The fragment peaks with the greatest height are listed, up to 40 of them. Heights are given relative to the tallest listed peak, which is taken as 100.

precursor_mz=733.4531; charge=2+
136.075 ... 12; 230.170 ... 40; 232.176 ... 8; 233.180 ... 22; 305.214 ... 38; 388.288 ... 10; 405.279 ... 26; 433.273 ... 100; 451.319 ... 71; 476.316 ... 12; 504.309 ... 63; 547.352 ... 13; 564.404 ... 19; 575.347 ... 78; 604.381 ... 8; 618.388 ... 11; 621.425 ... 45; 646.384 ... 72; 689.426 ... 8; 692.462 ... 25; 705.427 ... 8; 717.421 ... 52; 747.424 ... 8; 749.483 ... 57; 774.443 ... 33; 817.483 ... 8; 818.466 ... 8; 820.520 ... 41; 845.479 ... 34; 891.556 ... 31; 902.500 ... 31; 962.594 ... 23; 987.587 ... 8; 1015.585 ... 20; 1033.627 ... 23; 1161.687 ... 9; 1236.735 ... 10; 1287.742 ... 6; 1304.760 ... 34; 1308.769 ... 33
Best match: [TMTpro]-QAAAAGAGLK[TMTpro], probability 99%
Modifications: a TMTpro tag on the N-terminus and a TMTpro tag on K10 | Molecular formula: C52[13C]14H114N14[15N]4O18 | Calculated mass: 1464.8910 Da | Precursor mass error: +0.5 ppm | Share of listed intensity explained: 81% | Bonds covered: 9 of 9 | Order not fixed by the main ion series: none
Assignments:
- 305.21: intact tag
- 405.28: a1
- 433.27: b1
- 451.32: y1
- 476.32: a2
- 504.31: b2
- 547.35: a3
- 564.40: y2
- 575.35: b3
- 618.39: a4
- 621.43: y3
- 646.38: b4
- 689.43: a5
- 692.46: y4
- 717.42: b5
- 749.48: y5
- 774.44: b6
- 817.48: a7
- 820.52: y6
- 845.48: b7
- 891.56: y7
- 902.50: b8
- 962.59: y8
- 987.59: a9
- 1015.59: b9
- 1033.63: y9

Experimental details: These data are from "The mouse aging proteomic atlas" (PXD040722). The sample under study is from Mus musculus. Sample conditions: strain: C57BL/6J; genotype: wild type; mixed in run: ages 6, 15, 24 and 30 months. The digestion used trypsin. Acquisition was done on Orbitrap Fusion Lumos.